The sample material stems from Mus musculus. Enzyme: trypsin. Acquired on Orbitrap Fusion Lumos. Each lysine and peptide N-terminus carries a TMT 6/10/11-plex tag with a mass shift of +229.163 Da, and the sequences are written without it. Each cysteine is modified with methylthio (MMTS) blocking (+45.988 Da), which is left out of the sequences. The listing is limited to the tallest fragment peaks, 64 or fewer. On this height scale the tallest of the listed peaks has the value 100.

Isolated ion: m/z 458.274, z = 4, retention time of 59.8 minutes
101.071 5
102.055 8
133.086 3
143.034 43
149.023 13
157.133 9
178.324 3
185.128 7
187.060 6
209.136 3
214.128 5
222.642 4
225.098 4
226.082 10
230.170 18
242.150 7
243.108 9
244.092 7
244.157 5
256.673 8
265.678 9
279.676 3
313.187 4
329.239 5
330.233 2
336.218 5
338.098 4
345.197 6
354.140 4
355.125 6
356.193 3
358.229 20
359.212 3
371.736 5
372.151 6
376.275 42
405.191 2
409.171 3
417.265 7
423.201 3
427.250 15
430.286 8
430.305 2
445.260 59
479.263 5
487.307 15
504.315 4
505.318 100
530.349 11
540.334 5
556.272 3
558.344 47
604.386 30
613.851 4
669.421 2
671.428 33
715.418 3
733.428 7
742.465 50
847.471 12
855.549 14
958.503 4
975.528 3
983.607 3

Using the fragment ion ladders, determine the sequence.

At charge 4+, a precursor m/z of 458.274 gives a neutral mass of 1829.067 Da.

y ions in order from the C-terminus, measured from water plus a proton (19.018):
y1 376.275: +357.257 = K(+229.16)
y2 505.318: +129.043 = E
y3 604.386: +99.068 = V
y4 733.428: +129.042 = E
y5 847.471: +114.043 = N
y6 975.528: +128.057 = Q
Last y ion to MH+: 854.55 = an unresolved gap

Reading the b ions from the N-terminus, with a proton (1.007) as the start:
b1 358.229: +357.222 = Q with the terminal +229.16
b2 445.260: +87.031 = S
b3 558.344: +113.084 = L/I
b4 671.428: +113.084 = L/I
b5 742.465: +71.037 = A
b6 855.549: +113.084 = L/I
b7 983.607: +128.058 = Q

With a calculated mass of 1829.066 Da, QSILAIQNEVEK is the matched peptide. These steps cannot tell L from I.

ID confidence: 0.99
Peak identities: 101.07 [imm Q]; 102.06 [imm E]; 157.13 [LA-28 internal]; 185.13 [LA internal]; 226.08 [NE-18 internal]; 230.17 [whole tag]; 242.15 [IQ internal]; 243.11 [QN internal]; 244.09 [NE internal]; 244.16 [y2-18(2+)]; 313.19 [AIQ internal]; 330.23 [a1]; 354.14 [QNE-18 internal]; 356.19 [IQN internal]; 358.23 [b1]; 372.15 [QNE internal]; 376.28 [y1]; 417.27 [a2]; 427.25 [b2-18]; 445.26 [b2]; 479.26 [y6-18(2+)]; 487.31 [y2-18]; 505.32 [y2]; 530.35 [a3]; 540.33 [b3-18]; 558.34 [b3]; 604.39 [y3]; 671.43 [b4]; 715.42 [y4-18]; 733.43 [y4]; 742.47 [b5]; 847.47 [y5]; 855.55 [b6]; 958.50 [y6-17]; 975.53 [y6]; 983.61 [b7]